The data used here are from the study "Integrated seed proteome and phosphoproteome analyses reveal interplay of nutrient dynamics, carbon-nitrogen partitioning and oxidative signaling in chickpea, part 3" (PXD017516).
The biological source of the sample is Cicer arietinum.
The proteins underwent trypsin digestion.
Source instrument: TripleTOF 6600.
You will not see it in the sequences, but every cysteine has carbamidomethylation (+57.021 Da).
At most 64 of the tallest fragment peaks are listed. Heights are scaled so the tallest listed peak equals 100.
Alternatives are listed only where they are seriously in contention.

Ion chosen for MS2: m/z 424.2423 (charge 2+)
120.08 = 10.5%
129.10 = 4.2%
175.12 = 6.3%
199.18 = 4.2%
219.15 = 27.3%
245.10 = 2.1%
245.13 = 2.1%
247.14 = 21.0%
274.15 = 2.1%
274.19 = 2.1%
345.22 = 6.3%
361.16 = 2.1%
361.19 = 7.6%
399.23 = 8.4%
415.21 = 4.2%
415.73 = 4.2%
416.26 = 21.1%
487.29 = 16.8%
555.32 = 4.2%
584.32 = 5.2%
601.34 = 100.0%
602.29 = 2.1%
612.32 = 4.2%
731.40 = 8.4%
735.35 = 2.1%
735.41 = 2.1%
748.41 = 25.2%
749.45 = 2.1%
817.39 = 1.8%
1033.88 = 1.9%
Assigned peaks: y1 +R at 175.12, y3 +GL at 345.22, y4 +A at 416.26, y5 +A at 487.29, y6 +N at 601.34, y7 +F at 748.41, b2 +VF at 247.14, b3 +N at 361.19, y4-NH3 at 399.23, y6-NH3 at 584.32, y7-NH3 at 731.40, a2 at 219.15, parent-NH3++ at 415.73, imm. F at 120.08
Possible sequences:
#1 VFNAAGLR, probability 99%
Modifications: none; Formula: C38H62N12O10; Taxon: Cicer arietinum